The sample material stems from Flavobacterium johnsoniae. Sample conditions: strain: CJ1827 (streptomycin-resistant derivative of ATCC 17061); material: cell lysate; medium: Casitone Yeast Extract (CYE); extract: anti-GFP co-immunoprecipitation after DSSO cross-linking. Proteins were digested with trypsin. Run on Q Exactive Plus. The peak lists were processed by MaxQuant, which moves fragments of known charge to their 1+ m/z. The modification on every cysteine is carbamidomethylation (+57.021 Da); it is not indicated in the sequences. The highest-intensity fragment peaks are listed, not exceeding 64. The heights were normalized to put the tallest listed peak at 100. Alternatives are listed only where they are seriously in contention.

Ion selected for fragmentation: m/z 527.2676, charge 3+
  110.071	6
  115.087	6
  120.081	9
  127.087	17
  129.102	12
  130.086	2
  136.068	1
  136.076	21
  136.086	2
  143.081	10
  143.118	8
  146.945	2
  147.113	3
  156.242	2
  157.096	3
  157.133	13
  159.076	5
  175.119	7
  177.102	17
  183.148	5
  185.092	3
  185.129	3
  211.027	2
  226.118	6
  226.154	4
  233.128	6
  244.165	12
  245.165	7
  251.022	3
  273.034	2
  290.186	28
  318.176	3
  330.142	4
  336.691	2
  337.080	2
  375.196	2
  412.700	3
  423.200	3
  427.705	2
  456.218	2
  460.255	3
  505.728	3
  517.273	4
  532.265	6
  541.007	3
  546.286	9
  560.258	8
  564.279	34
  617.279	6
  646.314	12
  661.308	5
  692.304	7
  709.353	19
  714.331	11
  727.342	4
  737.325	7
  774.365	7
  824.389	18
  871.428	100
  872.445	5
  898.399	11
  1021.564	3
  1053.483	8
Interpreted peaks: {"y1 +K": 147.113, "y2 +P": 244.165, "y5 +STN": 546.286, "y6 +Y": 709.353, "y8²⁺ +PL": 460.255, "b4": 423.200, "b5 +H": 560.258, "b6 +T": 661.308, "y1-H2O": 129.102, "y1-NH3": 130.086, "y2-H2O": 226.154, "a5": 532.265, "imm(H)": 110.071, "imm(Y)": 136.076}
Peptide: [Formyl]-VTGHHTPLYSTNPK
Confidence in the match: 70%
Runners-up: anything else [30%]
Observed mass: 1578.781 Da